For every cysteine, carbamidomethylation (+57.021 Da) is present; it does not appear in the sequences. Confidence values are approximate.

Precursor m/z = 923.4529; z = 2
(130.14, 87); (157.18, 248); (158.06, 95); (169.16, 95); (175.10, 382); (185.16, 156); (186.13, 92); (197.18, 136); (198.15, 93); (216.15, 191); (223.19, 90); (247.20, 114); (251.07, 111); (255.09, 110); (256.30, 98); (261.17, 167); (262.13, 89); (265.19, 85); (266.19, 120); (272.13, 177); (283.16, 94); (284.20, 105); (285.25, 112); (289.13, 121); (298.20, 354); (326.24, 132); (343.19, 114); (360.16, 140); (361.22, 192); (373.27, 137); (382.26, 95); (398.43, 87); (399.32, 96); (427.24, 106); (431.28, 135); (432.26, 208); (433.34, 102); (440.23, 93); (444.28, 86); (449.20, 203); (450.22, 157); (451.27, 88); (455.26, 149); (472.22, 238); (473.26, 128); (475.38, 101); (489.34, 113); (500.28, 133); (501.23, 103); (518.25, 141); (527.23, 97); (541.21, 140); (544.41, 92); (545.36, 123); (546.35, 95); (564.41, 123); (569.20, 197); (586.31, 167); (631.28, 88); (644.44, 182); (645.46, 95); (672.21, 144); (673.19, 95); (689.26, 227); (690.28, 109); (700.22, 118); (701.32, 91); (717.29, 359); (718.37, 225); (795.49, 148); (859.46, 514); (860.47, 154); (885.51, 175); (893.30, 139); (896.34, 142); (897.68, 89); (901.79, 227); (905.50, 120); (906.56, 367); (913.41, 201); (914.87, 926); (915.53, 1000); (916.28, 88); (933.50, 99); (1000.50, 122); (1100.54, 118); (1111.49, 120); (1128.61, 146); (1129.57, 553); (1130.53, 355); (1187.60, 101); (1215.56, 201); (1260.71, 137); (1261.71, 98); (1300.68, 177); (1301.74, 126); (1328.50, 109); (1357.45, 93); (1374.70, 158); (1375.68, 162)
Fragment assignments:
precursor-H2O++: 914.87
y10: 1129.57
y1: 175.10
b5: 717.29
y10 iso1: 1130.53
b3: 472.22
a5: 689.26
y6: 718.37
b7: 913.41
b10: 1215.56
b4-NH3: 569.20
y2-NH3: 272.13
b4: 586.31
y12 iso1: 1375.68
y12: 1374.70
b3-NH3: 455.26
b7-NH3: 896.34
y4: 518.25
y11: 1260.71
y4-H2O: 500.28
b2-NH3: 326.24
b8: 1000.50
y2: 289.13
b9-NH3: 1111.49
b5-NH3: 700.22
b2: 343.19
y8: 933.50
y11 iso1: 1261.71
y5: 631.28
a3: 444.28
Candidate peptides:
1. RWENMPVSQSLQTNR, 99%
Mods: none
Elemental formula: C77H124N26O25S
Monoisotopic mass: 1844.8952 Da
Precursor mass error: -2.1 ppm
Intensity explained: 38%
Bond coverage: 11 of 14
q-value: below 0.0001
Protein match: Vacuolar protein-sorting-associated protein 36 (VPS36, Q86VN1)
Location: 130-144
Organism: Homo sapiens
Order not shown by the fragments: R1-W2, P6-V7, Q12-T13

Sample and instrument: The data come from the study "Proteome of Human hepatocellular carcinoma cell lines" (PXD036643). Species: Homo sapiens. Sample details: run type: fraction series; strain: HCCLM3; material: cultured cells; health: hepatocellular carcinoma; medium: DMEM with 10% fetal bovine serum; extract: whole-cell lysate tryptic peptides, high-pH reversed-phase fractionated; fraction: 5. Protease: trypsin. Instrument: Q Exactive HF, HCD. Low-resolution MS/MS; allow 0.5 m/z on fragment masses.